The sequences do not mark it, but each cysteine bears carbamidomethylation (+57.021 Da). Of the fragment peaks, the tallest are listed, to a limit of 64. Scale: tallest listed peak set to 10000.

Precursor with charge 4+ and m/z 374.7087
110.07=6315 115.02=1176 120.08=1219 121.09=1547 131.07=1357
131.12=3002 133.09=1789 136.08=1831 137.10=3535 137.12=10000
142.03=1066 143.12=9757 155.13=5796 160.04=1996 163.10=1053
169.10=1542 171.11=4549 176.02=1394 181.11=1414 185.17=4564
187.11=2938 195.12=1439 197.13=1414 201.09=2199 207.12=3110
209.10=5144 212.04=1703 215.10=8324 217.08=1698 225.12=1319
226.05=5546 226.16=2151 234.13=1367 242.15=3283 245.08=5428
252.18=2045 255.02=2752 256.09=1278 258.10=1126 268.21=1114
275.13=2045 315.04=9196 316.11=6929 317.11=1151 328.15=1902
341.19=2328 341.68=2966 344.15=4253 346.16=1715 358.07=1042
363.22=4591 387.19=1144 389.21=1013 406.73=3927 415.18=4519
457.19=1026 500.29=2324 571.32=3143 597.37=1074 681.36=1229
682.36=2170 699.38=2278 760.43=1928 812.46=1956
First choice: VDEAVAVLQAHHAK[+8.0142] (prob. 99%)
Elemental formula: C59[13C]6H106N18[15N]2O20 | Mass error: +1.5 ppm | Intensity explained: 43% | Backbone bonds with an ion: 10 of 13 | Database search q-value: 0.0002 | Organism: Homo sapiens | Residues the ladder does not order: V1-D2, V5-V7
Fragment ions:
110.07: Imm-H
137.12: y1-18
155.13: y1
187.11: a2
215.10: b2
226.16: y2
242.15: internal AVA
316.11: internal DEA
341.68: y6-17(2+)
344.15: b3
346.16: internal AHH
363.22: y3
387.19: a4
406.73: y7(2+)
415.18: b4
500.29: y4
571.32: y5
682.36: y6-17
699.38: y6
812.46: y7

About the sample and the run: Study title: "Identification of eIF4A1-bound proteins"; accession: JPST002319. Source organism: Homo sapiens. Sample details: strain: HEK293; material: cells; extract: streptavidin pulldown; silac mix: light naive cells vs heavy SBP-tagged eIF4A1-expressing cells. enzyme=trypsin. Acquired on Q Exactive.